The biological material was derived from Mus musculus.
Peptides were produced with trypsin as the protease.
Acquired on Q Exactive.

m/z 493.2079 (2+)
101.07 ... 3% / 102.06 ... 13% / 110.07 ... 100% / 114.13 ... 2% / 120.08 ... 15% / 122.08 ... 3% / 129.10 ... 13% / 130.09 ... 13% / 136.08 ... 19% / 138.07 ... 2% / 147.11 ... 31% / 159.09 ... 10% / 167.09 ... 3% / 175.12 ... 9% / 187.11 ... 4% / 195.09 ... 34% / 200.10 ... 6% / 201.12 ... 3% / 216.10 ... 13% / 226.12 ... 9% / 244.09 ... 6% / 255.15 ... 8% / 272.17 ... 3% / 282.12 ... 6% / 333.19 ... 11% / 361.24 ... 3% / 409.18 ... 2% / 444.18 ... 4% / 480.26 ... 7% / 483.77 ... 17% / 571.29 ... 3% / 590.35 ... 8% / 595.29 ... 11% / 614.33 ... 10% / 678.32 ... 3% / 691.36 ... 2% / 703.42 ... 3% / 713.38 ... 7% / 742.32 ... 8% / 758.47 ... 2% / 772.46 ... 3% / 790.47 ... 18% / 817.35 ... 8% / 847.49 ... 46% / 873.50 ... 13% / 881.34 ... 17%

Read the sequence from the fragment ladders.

The neutral mass of the precursor (m/z 493.2079, 2+) is 984.401 Da.

y series | from C-terminus | start H2O + H+ (19.018):
y1 147.11: +128.09 = K
y2 333.19: +186.08 = W
y3 480.26: +147.07 = F
y4 595.29: +115.03 = D
y5 742.32: +147.03 = M(+15.99)
Going from the last y ion to the whole peptide (MH+): 243.09 = a gap that could be D + Q, or E + N, or G + W

From these steps alone: [gap 243.09]M[+15.9949]DFWK.

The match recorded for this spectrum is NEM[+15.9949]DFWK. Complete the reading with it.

NE accounts for the 243.09 gap (calc. 243.086).
The peptide's calculated mass is 984.401 Da.

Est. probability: 0.99
Peak labels: 147.11 [y1], 120.08 [immonium F], 102.06 [immonium E], 129.10 [y1-18], 130.09 [y1-17], 216.10 [a2], 333.19 [y2], 595.29 [y4], 159.09 [immonium W], 742.32 [y5], 480.26 [y3], 244.09 [b2], 678.32 [y5-64]